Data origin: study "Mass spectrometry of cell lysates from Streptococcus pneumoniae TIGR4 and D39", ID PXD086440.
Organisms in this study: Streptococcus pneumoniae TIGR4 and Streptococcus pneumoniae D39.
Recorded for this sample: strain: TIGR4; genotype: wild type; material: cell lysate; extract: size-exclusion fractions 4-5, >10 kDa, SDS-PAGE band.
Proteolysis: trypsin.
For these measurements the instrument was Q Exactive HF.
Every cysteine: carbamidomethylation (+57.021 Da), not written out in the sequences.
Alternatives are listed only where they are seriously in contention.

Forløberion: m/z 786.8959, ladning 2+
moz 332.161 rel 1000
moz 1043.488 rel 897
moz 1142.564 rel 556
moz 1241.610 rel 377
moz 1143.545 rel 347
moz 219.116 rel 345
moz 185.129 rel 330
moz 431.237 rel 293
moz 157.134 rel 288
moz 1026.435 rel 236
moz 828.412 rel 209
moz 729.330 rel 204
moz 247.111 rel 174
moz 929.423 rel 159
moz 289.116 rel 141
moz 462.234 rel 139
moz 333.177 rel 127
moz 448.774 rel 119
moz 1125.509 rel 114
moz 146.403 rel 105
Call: AIM[Oxidation]VVNTVNYYNR (99%)
PTMs: oxidation on M3; Calculated mass: 1571.7766 Da; Intensity explained: 76%; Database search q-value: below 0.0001; Protein: Cell wall-associated serine protease PrtA (prtA, A0A0H2ZRA8); Location: 538-550; Species: Streptococcus pneumoniae; Precursor neutral mass: 1571.777 Da
Peak assignments: b3 332.16, y8 1043.49, y9 1142.56, y10 1241.61, internal-M[Oxidation]V-28 219.12, b2 185.13, b4 431.24, a2 157.13, y6 828.41, y5 729.33, internal-M[Oxidation]V 247.11